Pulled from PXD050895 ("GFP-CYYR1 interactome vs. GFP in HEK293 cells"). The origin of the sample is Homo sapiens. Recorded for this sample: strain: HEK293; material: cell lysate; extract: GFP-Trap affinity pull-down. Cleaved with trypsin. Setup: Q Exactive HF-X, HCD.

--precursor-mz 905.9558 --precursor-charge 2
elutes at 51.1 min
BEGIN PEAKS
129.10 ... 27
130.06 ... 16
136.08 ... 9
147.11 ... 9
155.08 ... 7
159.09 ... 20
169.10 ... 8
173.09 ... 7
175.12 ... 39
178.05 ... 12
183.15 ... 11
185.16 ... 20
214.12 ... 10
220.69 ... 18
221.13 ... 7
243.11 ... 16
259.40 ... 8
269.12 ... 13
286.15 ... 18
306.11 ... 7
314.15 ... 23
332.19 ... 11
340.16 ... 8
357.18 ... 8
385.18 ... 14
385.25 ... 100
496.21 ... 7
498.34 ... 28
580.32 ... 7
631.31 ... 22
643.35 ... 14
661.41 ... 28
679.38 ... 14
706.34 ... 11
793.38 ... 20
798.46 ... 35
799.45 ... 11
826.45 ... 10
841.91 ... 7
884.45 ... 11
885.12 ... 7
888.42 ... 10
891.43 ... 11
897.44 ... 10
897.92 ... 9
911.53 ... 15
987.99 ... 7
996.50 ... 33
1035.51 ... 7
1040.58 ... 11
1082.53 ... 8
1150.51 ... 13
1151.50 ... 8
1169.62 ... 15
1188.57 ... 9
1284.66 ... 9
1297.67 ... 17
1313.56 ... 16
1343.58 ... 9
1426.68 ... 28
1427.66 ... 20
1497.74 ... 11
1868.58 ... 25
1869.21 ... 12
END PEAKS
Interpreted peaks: 175.12 = y1 | 385.25 = y3 | 498.34 = y4 | 661.41 = y5 | 798.46 = y6 | 911.53 = y7 | 1040.58 = y8 | 1169.62 = y9 | 1297.67 = y10 | 243.11 = b4 | 314.15 = b5 | 385.18 = b6 | 1150.51 = b12 | 1313.56 = b13 | 1426.68 = b14 | 496.21 = b7-H2O | 286.15 = a5 | 897.44 = prec-NH3++ | 136.08 = immonium Y
Candidates, best first:
1. AGGGAAEQEELHYIPIR	99%
Mods: none
Molecular formula: C79H123N23O26
Monoisotopic mass: 1809.9010 Da
Mass error: -2.2 ppm
Cleavages seen: 12 of 16
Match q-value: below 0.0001
Source protein: Serine/threonine-protein kinase Nek9 (NEK9, Q8TD19)
Location: 40-56